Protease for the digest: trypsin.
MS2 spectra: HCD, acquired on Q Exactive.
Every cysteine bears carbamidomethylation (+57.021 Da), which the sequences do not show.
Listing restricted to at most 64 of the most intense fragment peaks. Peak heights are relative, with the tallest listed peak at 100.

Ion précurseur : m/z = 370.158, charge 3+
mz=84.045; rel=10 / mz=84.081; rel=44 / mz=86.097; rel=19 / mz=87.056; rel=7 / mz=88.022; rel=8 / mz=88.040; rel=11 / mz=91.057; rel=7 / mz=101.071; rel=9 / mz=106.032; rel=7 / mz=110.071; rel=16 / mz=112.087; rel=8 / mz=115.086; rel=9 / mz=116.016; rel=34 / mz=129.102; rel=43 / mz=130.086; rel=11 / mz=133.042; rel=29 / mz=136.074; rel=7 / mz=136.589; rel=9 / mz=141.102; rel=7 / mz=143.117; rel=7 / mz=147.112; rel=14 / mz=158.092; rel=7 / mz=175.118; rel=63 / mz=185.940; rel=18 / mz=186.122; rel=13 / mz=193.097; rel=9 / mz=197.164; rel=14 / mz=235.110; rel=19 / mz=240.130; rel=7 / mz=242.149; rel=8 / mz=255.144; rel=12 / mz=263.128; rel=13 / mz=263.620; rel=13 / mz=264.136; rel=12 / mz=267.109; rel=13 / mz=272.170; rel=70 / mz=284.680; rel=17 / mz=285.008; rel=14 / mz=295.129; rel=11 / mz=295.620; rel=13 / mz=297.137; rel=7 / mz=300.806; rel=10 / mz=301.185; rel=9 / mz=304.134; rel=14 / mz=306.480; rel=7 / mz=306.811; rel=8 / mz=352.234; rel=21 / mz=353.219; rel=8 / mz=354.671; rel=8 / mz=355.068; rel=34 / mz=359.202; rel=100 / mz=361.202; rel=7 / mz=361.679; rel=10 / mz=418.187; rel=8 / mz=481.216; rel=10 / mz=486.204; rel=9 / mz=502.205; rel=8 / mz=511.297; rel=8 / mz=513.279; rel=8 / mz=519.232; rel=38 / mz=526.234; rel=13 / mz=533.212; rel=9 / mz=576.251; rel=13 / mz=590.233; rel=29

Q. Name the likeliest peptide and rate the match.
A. M[Oxidation]RNDGCSPR
Confidence in the match: very strong, 99%

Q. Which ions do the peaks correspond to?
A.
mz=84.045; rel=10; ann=n/a / mz=84.081; rel=44; ann=n/a / mz=86.097; rel=19; ann=n/a / mz=87.056; rel=7; ann=N immonium / mz=88.022; rel=8; ann=n/a / mz=88.040; rel=11; ann=D immonium / mz=91.057; rel=7; ann=n/a / mz=101.071; rel=9; ann=n/a / mz=106.032; rel=7; ann=n/a / mz=110.071; rel=16; ann=n/a / mz=112.087; rel=8; ann=R-NH3 immonium / mz=115.086; rel=9; ann=n/a / mz=116.016; rel=34; ann=n/a / mz=129.102; rel=43; ann=n/a / mz=130.086; rel=11; ann=n/a / mz=133.042; rel=29; ann=C(cam) immonium / mz=136.074; rel=7; ann=n/a / mz=136.589; rel=9; ann=y2++ / mz=141.102; rel=7; ann=n/a / mz=143.117; rel=7; ann=n/a / mz=147.112; rel=14; ann=n/a / mz=158.092; rel=7; ann=y1-NH3 / mz=175.118; rel=63; ann=y1 / mz=185.940; rel=18; ann=n/a / mz=186.122; rel=13; ann=n/a / mz=193.097; rel=9; ann=n/a / mz=197.164; rel=14; ann=n/a / mz=235.110; rel=19; ann=n/a / mz=240.130; rel=7; ann=n/a / mz=242.149; rel=8; ann=n/a / mz=255.144; rel=12; ann=y2-NH3 / mz=263.128; rel=13; ann=n/a / mz=263.620; rel=13; ann=n/a / mz=264.136; rel=12; ann=n/a / mz=267.109; rel=13; ann=b4++ / mz=272.170; rel=70; ann=y2 / mz=284.680; rel=17; ann=n/a / mz=285.008; rel=14; ann=n/a / mz=295.129; rel=11; ann=n/a / mz=295.620; rel=13; ann=b5++ / mz=297.137; rel=7; ann=n/a / mz=300.806; rel=10; ann=n/a / mz=301.185; rel=9; ann=n/a / mz=304.134; rel=14; ann=n/a / mz=306.480; rel=7; ann=n/a / mz=306.811; rel=8; ann=n/a / mz=352.234; rel=21; ann=n/a / mz=353.219; rel=8; ann=n/a / mz=354.671; rel=8; ann=n/a / mz=355.068; rel=34; ann=n/a / mz=359.202; rel=100; ann=y3 / mz=361.202; rel=7; ann=n/a / mz=361.679; rel=10; ann=n/a / mz=418.187; rel=8; ann=b3 / mz=481.216; rel=10; ann=y8++ / mz=486.204; rel=9; ann=n/a / mz=502.205; rel=8; ann=y4-NH3 / mz=511.297; rel=8; ann=n/a / mz=513.279; rel=8; ann=n/a / mz=519.232; rel=38; ann=y4 / mz=526.234; rel=13; ann=b5-CH4SO / mz=533.212; rel=9; ann=b4 / mz=576.251; rel=13; ann=y5 / mz=590.233; rel=29; ann=b5

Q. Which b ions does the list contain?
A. b3, b4 and b5.

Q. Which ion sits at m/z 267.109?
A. Peak m/z 267.109 -> b4++: the first 4 residues (MRND), charge 2+.

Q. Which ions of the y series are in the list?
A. y1, y2, y3, y4, y5 and y8.

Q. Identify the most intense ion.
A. You are looking at y3 at m/z 359.202, which corresponds to the last 3 residues (SPR), charge 1+.